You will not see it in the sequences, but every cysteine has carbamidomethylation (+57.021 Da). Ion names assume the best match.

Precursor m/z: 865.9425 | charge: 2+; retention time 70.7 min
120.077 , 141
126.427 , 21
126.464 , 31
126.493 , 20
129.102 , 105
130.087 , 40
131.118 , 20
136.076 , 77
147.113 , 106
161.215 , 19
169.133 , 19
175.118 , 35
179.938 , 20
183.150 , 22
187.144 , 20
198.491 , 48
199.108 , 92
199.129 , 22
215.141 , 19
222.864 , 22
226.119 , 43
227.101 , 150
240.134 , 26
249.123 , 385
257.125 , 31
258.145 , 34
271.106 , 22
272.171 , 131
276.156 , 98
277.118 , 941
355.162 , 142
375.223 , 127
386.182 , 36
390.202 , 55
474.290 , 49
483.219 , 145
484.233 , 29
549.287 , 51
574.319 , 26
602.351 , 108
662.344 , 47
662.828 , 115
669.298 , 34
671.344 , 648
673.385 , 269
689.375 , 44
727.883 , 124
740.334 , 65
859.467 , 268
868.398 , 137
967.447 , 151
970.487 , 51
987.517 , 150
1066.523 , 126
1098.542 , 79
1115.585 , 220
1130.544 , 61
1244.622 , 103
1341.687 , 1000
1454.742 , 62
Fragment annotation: 147.113: y1, 276.156: y2, 375.223: y3, 474.290: y4, 602.351: y5, 673.385: y6, 859.467: y7, 987.517: y8, 1115.585: y9, 1244.622: y10, 1341.687: y11, 671.344: y11(2+), 1454.742: y12, 727.883: y12(2+), 277.118: b2, 390.202: b3, 129.102: y1-H2O, 130.087: y1-NH3, 258.145: y2-H2O, 970.487: y8-NH3, 1098.542: y9-NH3, 549.287: y9-H2O(2+), 662.344: y11-H2O(2+), 662.828: y11-NH3(2+), 249.123: a2, 199.108: int(PE-CO), 227.101: int(PE), 257.125: int(QQ), 355.162: int(PEQ), 386.182: int(QWA), 483.219: int(PEQQ), 669.298: int(PEQQW), 740.334: int(PEQQWA)
Best match: FEIPEQQWAQVVEK 0.99
PTMs: none | Theoretical neutral mass: 1729.8675 Da | Precursor mass error: +1.7 ppm | Cleavages seen: 12 of 13 | Protein match: alcohol dehydrogenase (SMACR_02442, A0A8S8ZTK0) | Measured neutral mass: 1729.870 Da | Cleavage: one end was not made by the enzyme | Residues whose order the peaks leave open: F1-E2

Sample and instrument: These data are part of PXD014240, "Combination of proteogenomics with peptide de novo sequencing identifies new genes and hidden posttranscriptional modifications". Organism of origin: Sordaria macrospora. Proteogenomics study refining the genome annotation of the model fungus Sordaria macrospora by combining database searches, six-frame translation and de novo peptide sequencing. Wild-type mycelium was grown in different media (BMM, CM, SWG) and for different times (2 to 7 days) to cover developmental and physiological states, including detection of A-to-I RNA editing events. Proteins were subjected to digestion with trypsin.